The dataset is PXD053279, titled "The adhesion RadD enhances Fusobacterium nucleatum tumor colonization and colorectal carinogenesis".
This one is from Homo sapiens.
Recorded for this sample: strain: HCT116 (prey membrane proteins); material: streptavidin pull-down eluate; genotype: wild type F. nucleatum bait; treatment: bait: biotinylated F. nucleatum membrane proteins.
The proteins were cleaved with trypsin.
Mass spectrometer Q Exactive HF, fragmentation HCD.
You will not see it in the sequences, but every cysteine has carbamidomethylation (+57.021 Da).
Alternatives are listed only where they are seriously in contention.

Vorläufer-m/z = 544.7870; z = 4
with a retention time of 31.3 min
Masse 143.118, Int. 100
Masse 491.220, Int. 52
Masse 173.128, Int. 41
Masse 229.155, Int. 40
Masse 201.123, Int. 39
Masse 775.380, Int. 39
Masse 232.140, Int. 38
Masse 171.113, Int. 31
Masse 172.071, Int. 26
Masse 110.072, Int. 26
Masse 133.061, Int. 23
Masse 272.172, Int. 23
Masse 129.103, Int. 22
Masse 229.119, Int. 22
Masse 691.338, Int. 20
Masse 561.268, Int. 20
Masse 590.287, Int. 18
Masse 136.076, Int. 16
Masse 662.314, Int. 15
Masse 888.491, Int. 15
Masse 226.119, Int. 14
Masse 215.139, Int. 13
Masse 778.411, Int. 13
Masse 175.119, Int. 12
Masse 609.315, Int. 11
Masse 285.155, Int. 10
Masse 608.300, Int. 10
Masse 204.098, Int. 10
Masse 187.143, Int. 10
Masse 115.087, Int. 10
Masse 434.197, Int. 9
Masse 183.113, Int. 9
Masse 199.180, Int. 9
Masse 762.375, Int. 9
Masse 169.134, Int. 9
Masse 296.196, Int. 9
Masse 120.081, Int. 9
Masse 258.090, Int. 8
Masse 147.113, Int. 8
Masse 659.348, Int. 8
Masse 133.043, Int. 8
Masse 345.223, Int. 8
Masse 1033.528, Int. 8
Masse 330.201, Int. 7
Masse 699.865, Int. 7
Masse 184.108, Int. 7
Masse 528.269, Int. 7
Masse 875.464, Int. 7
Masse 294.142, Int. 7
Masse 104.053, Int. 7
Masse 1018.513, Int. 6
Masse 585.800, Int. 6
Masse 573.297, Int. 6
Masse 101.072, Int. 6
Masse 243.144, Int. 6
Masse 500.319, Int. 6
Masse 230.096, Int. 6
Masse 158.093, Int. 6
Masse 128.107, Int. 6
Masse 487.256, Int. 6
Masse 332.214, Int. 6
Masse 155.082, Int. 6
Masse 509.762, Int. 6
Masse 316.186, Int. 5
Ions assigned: 110.07: imm. H | 120.08: imm. F | 143.12: a2+ | 158.09: y1-NH3+ | 171.11: b2+ | 175.12: y1+ | 232.14: y2+ | 285.16: b3+ | 434.20: y4+ | 491.22: y5+ | 585.80: y12++ | 590.29: y6+ | 691.34: y7+ | 762.38: y8+ | 875.46: y9+ | 1033.53: y11+
Proposed peptides:
* AVNGIAFHPVHGTLATVGSDGR	confident, 99%
Modifications: none
Calculated monoisotopic mass: 2175.1185 Da
Precursor mass error: +0.2 ppm
Explained intensity: 37%
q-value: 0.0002
Protein: mRNA export factor RAE1 (RAE1, P78406)
Organism: Homo sapiens
Termini: one end was not made by the enzyme
Stretches of unproven order: A1-V2, G4-V10, G12-T13, S19-D20